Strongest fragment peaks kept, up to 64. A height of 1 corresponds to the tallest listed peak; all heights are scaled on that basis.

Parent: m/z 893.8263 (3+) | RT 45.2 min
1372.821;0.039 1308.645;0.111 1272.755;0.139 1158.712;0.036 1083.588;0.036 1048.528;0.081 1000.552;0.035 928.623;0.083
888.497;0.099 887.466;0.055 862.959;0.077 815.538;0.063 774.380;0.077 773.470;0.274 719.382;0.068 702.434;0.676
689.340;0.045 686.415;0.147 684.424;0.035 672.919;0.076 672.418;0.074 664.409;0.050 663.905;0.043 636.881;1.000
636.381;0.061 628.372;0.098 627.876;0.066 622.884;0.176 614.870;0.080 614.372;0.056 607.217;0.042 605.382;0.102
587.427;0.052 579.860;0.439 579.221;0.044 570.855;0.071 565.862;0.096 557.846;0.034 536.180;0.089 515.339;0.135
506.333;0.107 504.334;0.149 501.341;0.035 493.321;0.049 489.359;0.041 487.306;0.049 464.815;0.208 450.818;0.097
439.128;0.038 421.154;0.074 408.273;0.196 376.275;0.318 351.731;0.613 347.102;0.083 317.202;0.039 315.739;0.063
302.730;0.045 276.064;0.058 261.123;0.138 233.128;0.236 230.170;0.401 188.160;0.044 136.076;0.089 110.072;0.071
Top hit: (tmt)-K(tmt)DLLTENVPYC(cam)DAPTQK(tmt) (99%)
Modified residues: a TMT 6/10/11-plex tag on the N-terminus, a TMT 6/10/11-plex tag on K1, carbamidomethylation on C11 and a TMT 6/10/11-plex tag on K17
Elemental formula: C110[13C]12H198N25[15N]3O36S
Calculated monoisotopic mass: 2678.4558 Da
Precursor mass error: +0.5 ppm
Share of listed intensity explained: 79%
Bond coverage: 15 of 16
Protein's organism: Mus musculus
Observed mass: 2678.457 Da
Residues whose order the peaks leave open: P9-Y10
Assignments:
mz,ion
136.076,imm Y
230.170,tag ion
233.128,int(PY-CO)
261.123,int(PY)
276.064,int(C(cam)D)
347.102,int(C(cam)DA)
351.731,b2^2
376.275,y1
408.273,b3^2
421.154,int(PYC(cam))
439.128,int(YC(cam)D)
464.815,b4^2
487.306,y2-NH3
504.334,y2
506.333,b5-H2O^2
515.339,b5^2
536.180,int(PYC(cam)D)
570.855,b6-H2O^2
579.860,b6^2
587.427,b1
605.382,y3
607.217,int(PYC(cam)DA)
627.876,b7-H2O^2
628.372,b7-NH3^2
636.881,b7^2
684.424,y4-H2O
686.415,b8^2
702.434,y4
773.470,y5
815.538,b3
888.497,y6
928.623,b4
1048.528,y7
1158.712,b6
1272.755,b7
1308.645,y9

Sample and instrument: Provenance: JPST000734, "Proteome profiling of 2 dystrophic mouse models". The sample originates from Mus musculus. The sample: strain: C57BL/6 background; material: tibialis anterior muscle; health: mixed: healthy and Duchenne muscular dystrophy models; multiplexed genotypes: wild type, mdx, mdx52 (3 mice each); fraction: IEF fraction 50. Enzyme: trypsin. Mass spectrometer: Q Exactive. Fragmentation method: HCD.